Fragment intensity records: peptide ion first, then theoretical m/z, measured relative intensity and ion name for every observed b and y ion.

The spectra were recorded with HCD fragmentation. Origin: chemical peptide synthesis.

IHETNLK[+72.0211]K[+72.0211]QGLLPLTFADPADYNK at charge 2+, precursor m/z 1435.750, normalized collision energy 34
147.113 34 <y1>, 251.150 21 <b2>, 261.156 18 <y2>, 424.219 19 <y3>, 707.336 100 <y6>,
1108.600 30 <b8>, 1141.516 17 <y10>, 1166.631 18 <b20++>, 1351.653 23 <y12>

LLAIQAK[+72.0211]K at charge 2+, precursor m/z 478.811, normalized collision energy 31
147.113 59 <y1>, 227.175 55 <b2>, 273.666 3 <y4++>, 298.213 31 <b3>, 330.208 6 <y5++>,
347.229 29 <y2>, 418.266 35 <y3>, 422.269 11 <y7++>, 546.325 27 <y4>, 659.409 26 <y5>,
730.446 100 <y6>, 843.530 22 <y7>

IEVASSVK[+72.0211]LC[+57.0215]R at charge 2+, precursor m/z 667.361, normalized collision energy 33
175.119 17 <y1>, 243.134 100 <b2>, 342.202 21 <b3>, 413.239 3 <b4>

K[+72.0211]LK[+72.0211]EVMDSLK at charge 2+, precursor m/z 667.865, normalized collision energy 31
147.113 39 <y1>, 260.197 10 <y2>, 297.152 1 <y5++>, 314.207 44 <b2>, 347.229 31 <y3>,
437.241 1 <b6++>, 462.256 20 <y4>, 494.755 4 <b7++>, 511.265 9 <y8++>, 514.324 47 <b3>,
567.807 14 <y9++>, 593.296 34 <y5>, 643.366 10 <b4>, 692.365 36 <y6>, 742.435 8 <b5>,
821.407 56 <y7>, 873.475 4 <b6>, 988.502 3 <b7>, 1021.523 100 <y8>, 1075.534 5 <b8>,
1134.608 27 <y9>, 1188.618 1 <b9>

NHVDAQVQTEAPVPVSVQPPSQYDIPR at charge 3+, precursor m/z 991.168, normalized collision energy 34
175.119 22 <y1>, 272.172 18 <y2>, 351.178 8 <b3>, 385.256 17 <y3>, 536.775 32 <y9++>,
597.281 9 <b11++>, 663.346 7 <y5>, 665.300 22 <b6>, 743.388 7 <y13++>, 743.868 6 <b14++>,
764.369 17 <b7>, 878.437 8 <y7>, 892.427 8 <b8>, 975.489 14 <y8>, 1072.542 100 <y9>,
1122.517 11 <b10>, 1193.555 33 <b11>, 1200.601 16 <y10>, 1386.701 10 <y12>, 1389.676 18 <b13>,
1582.822 10 <y14>

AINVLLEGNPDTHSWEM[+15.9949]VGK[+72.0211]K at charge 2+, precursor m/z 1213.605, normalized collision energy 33
147.113 8 <y1>, 185.128 20 <b2>, 299.171 100 <b3>, 347.229 14 <y2>, 398.240 82 <b4>,
404.250 25 <y3>, 503.319 8 <y4>, 511.324 41 <b5>, 624.408 6 <b6>, 650.354 7 <y5>,
751.851 7 <y12++>, 753.451 5 <b7>, 779.397 6 <y6>, 808.872 3 <y13++>, 810.472 3 <b8>,
837.383 3 <y14++>, 958.446 6 <y16++>, 965.476 7 <y7>, 1052.508 13 <y8>, 1189.567 6 <y9>,
1290.615 17 <y10>, 1374.701 4 <b13>, 1502.694 24 <y12>, 1616.737 5 <y13>, 1673.759 9 <y14>,
1802.801 5 <y15>, 1915.885 6 <y16>

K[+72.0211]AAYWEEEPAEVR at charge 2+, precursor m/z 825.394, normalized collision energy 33
175.119 48 <y1>, 272.160 20 <b2>, 274.187 23 <y2>, 343.198 100 <b3>, 571.320 36 <y5>,
700.362 27 <y6>, 829.405 20 <y7>, 958.448 53 <y8>, 1144.527 88 <y9>, 1307.590 52 <y10>,
1378.627 48 <y11>, 1449.664 20 <y12>

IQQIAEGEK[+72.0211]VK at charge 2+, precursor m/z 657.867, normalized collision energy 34
147.113 20 <y1>, 242.150 75 <b2>, 246.181 7 <y2>, 370.208 48 <b3>, 416.724 2 <y7++>,
446.297 22 <y3>, 473.266 2 <y8++>, 483.293 7 <b4>, 575.340 5 <y4>, 632.361 47 <y5>,
761.404 37 <y6>, 832.441 100 <y7>, 945.525 60 <y8>, 1073.584 60 <y9>, 1201.642 3 <y10>

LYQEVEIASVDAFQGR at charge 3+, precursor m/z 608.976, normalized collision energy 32
175.119 14 <y1>, 232.140 11 <y2>, 277.155 5 <b2>, 289.656 1 <y5++>, 360.199 17 <y3>,
396.704 1 <y7++>, 405.213 10 <b3>, 440.220 1 <y8++>, 475.738 1 <y9++>, 507.267 30 <y4>,
534.256 9 <b4>, 578.305 36 <y5>, 633.324 7 <b5>, 693.331 100 <y6>, 762.367 28 <b6>,
792.400 16 <y7>, 875.451 11 <b7>, 879.432 29 <y8>, 946.488 2 <b8>, 950.469 9 <y9>,
1033.520 1 <b9>, 1063.553 2 <y10>

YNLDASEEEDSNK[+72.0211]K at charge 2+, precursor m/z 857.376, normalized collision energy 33
147.113 15 <y1>, 278.114 100 <b2>, 347.229 24 <y2>, 391.198 6 <b3>, 461.272 11 <y3>,
506.225 9 <b4>, 548.304 29 <y4>, 663.331 20 <y5>, 792.373 20 <y6>, 921.416 24 <y7>,
1050.459 23 <y8>, 1137.491 42 <y9>, 1208.528 42 <y10>, 1323.555 50 <y11>, 1436.639 21 <y12>

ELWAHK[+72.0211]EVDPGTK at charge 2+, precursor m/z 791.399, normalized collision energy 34
147.113 18 <y1>, 243.134 5 <b2>, 248.160 12 <y2>, 305.182 8 <y3>, 402.235 100 <y4>,
429.213 4 <b3>, 500.250 3 <b4>, 541.777 4 <y9++>, 637.309 6 <b5>, 745.373 4 <y7>,
837.425 10 <b6>, 945.489 4 <y8>, 966.468 10 <b7>, 1065.536 5 <b8>, 1082.548 4 <y9>,
1180.563 24 <b9>

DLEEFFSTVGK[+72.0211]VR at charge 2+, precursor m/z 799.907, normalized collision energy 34
175.119 23 <y1>, 229.118 53 <b2>, 274.187 14 <y2>, 358.161 30 <b3>, 474.303 10 <y3>,
487.203 23 <b4>, 531.325 53 <y4>, 630.393 27 <y5>, 634.272 6 <b5>, 731.441 31 <y6>,
781.340 3 <b6>, 818.473 96 <y7>, 965.541 100 <y8>, 1112.610 67 <y9>, 1241.652 33 <y10>,
1370.695 9 <y11>

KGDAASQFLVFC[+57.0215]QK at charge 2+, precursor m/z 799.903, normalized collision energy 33
147.113 35 <y1>, 186.124 9 <b2>, 275.171 32 <y2>, 301.151 23 <b3>, 372.188 23 <b4>,
403.196 10 <b8++>, 435.202 73 <y3>, 443.225 29 <b5>, 459.738 7 <b9++>, 509.272 7 <b10++>,
530.257 12 <b6>, 582.270 100 <y4>, 658.315 16 <b7>, 681.339 37 <y5>, 794.423 24 <y6>,
805.384 46 <b8>, 918.468 40 <b9>, 941.491 32 <y7>, 1017.536 65 <b10>, 1156.582 42 <y9>,
1164.605 33 <b11>, 1227.619 18 <y10>, 1324.635 11 <b12>, 1470.705 14 <y13>

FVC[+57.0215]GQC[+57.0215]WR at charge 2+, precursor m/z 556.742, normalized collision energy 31
175.119 25 <y1>, 247.144 20 <b2>, 325.147 1 <y4++>, 361.198 4 <y2>, 407.175 3 <b3>,
433.673 14 <y6++>, 464.196 1 <b4>, 483.208 2 <y7++>, 521.229 9 <y3>, 592.255 1 <b5>,
649.287 9 <y4>, 706.309 39 <y5>, 866.340 100 <y6>, 965.408 5 <y7>